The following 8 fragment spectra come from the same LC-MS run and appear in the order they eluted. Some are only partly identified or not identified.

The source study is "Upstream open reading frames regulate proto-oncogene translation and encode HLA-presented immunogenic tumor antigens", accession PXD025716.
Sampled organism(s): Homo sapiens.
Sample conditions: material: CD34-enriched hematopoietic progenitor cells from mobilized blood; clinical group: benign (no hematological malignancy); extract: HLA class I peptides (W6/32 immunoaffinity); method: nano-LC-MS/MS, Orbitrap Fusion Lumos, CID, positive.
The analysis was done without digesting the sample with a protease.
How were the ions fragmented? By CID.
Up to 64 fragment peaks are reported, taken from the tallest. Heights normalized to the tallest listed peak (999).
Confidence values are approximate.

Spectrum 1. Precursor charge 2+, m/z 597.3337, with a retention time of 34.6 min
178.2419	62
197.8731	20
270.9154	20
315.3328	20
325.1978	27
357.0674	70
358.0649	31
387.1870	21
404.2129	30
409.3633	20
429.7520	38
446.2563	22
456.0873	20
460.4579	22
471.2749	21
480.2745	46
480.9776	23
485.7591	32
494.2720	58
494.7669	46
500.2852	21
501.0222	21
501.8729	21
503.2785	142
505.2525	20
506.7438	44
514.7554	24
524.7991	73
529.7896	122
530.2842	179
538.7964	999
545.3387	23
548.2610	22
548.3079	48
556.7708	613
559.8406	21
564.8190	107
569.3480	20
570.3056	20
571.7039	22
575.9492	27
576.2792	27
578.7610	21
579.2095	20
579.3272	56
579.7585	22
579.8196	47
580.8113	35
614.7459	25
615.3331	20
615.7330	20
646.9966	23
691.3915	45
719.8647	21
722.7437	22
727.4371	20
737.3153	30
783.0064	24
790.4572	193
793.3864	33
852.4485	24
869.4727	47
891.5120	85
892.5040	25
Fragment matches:
y4	404.2129
y5 +V	503.2785
y9	869.4727
b3 +APR	325.1978
b7	691.3915
b8 +V	790.4572
b9 +T	891.5120
b9^2+	446.2563
b11^2+ +NA	538.7964
y4-17	387.1870
y9-17	852.4485
b10-18^2+	494.2720
b10-17^2+	494.7669
b11-18^2+	529.7896
b11-17^2+	530.2842
Likeliest peptide: APRPPATVTNAV, probable, 85%; none of these, unlikely, 15%
Mods: none; Theoretical neutral mass: 1192.6564 Da; Bond coverage: 5 of 11; Order not fixed by the main ion series: A1-R3, P4-T7, N10-A11

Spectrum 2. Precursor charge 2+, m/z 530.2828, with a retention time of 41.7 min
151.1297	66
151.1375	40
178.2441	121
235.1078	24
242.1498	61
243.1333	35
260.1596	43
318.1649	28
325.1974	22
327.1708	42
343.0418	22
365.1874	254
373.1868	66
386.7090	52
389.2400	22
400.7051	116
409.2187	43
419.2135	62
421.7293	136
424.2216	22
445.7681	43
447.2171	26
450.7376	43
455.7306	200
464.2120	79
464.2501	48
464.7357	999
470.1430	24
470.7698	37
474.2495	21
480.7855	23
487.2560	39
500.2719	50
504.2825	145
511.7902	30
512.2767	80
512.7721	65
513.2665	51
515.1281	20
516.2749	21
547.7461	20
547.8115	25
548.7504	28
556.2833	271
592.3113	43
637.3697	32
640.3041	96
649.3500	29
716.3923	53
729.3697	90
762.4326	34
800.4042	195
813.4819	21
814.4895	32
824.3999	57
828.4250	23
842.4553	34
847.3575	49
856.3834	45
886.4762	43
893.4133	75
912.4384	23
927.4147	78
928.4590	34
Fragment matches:
y2 +QL	260.1596
y4 +PF	504.2825
b3 +RPA	325.1974
b6 +SGS	556.2833
b7^2+ +P	327.1708
b8 +F	800.4042
b8^2+	400.7051
b9 +Q	928.4590
b9^2+	464.7357
y2-18	242.1498
y2-17	243.1333
y4-17	487.2560
b7-18^2+	318.1649
b9-18^2+	455.7306
int. PFQ	373.1868
Likeliest peptide: RPASGSPFQL, probable, 85%; none of these, unlikely, 15%
Mods: none; Theoretical neutral mass: 1058.5509 Da; Bond coverage: 5 of 9; Order not fixed by the main ion series: R1-A3, S4-S6

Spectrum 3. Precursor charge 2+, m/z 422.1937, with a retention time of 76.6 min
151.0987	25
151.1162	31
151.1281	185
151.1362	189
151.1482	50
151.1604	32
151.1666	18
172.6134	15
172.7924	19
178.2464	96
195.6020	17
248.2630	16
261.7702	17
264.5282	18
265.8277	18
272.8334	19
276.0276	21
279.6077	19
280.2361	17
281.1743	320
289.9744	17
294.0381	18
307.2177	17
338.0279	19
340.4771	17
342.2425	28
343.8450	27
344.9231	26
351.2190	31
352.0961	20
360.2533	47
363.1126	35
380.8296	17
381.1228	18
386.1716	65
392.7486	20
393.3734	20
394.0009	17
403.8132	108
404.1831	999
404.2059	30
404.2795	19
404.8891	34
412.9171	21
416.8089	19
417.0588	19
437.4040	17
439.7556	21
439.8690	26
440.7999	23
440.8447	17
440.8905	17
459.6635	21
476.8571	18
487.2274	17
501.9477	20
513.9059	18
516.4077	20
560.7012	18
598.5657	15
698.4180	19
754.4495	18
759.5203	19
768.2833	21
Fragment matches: none made
Likeliest peptide: not identified

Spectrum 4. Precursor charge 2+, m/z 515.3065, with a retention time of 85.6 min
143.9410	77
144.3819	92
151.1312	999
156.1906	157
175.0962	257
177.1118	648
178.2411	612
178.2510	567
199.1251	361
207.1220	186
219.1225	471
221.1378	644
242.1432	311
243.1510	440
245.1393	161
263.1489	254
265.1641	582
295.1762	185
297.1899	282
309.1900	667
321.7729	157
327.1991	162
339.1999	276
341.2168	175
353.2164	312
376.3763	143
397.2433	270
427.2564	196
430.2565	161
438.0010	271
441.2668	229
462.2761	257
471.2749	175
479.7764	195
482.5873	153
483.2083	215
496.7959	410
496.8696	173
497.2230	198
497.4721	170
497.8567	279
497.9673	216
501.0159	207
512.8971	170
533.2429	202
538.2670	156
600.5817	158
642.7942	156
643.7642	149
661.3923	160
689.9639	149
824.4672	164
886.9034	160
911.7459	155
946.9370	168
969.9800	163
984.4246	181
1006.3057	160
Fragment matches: none made
Likeliest peptide: unidentified

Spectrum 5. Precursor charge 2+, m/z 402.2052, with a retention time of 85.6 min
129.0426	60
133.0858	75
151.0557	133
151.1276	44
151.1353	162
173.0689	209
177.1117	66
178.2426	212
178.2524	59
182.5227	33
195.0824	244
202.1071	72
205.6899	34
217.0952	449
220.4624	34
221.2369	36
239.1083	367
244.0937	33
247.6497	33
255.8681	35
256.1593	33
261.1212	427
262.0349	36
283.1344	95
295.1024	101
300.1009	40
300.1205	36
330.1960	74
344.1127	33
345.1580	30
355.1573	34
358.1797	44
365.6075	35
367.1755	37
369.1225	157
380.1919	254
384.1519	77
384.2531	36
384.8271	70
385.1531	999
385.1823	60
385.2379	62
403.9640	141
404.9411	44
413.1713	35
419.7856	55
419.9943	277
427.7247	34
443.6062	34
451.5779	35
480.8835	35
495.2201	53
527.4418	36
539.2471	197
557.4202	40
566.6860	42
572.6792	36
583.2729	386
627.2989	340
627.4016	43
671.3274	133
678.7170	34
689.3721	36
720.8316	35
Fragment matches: none made
Likeliest peptide: not identified

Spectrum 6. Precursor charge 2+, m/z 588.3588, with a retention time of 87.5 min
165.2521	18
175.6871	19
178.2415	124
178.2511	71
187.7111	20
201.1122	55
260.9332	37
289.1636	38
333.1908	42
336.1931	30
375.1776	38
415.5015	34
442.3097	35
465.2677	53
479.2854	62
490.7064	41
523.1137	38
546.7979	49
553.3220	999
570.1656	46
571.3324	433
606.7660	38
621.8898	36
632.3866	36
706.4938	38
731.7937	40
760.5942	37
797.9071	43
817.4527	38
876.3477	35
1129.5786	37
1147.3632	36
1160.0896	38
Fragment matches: none made
Likeliest peptide: not identified

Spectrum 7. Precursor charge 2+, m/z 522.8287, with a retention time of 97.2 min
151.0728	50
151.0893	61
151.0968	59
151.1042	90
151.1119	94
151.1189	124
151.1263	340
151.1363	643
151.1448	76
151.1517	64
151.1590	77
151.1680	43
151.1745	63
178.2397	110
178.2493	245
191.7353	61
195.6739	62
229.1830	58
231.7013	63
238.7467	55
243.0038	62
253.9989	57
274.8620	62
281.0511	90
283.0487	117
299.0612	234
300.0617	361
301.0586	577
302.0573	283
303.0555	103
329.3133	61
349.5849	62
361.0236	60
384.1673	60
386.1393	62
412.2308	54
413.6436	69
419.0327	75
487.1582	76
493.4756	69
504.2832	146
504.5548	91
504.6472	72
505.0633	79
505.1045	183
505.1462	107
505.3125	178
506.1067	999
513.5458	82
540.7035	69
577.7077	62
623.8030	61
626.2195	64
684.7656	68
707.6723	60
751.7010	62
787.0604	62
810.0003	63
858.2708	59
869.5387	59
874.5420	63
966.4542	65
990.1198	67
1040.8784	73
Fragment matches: none made
Likeliest peptide: no reliable match

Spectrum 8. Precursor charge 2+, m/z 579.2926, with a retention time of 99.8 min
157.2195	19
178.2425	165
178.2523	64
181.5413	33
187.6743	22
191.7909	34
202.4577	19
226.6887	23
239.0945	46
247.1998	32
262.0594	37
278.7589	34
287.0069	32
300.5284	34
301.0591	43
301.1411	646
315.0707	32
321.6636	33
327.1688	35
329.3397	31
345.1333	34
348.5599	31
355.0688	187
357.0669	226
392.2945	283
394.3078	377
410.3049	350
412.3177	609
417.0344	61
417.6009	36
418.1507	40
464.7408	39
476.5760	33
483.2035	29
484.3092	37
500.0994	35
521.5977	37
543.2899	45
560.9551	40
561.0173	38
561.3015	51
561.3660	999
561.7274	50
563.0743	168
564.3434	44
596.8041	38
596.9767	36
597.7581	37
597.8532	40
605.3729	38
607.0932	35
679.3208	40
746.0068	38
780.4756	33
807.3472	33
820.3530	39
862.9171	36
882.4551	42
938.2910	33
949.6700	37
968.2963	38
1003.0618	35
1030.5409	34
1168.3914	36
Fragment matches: none made
Likeliest peptide: no confident match